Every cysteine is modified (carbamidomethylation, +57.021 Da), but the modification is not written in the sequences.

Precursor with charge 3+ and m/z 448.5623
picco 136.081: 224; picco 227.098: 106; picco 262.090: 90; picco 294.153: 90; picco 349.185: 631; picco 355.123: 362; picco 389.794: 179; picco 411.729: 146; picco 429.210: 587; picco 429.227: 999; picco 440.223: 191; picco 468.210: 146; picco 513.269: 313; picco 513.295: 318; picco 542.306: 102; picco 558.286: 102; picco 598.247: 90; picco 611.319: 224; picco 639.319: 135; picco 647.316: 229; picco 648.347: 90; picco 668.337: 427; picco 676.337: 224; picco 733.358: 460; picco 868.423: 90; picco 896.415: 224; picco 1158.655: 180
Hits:
1. RPTSAYGYVSSR | highly likely, 90%
PTMs: none | Monoisotopic mass: 1342.6630 Da | Mass error: +1.6 ppm | Share of listed intensity explained: 37% | Bond coverage: 5 of 11 | Protein's organism: Fasciola hepatica | Order not fixed by the main ion series: R1-A5, S10-R12
Marked peaks:
* 349.185 = y3
* 513.269 = b5
* 611.319 = y5
* 668.337 = y6
* 676.337 = b6
* 733.358 = b7
* 868.423 = a8
* 896.415 = b8

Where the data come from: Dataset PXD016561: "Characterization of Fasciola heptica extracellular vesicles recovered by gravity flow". Source species: Fasciola hepatica. Proteins were proteolysed with trypsin.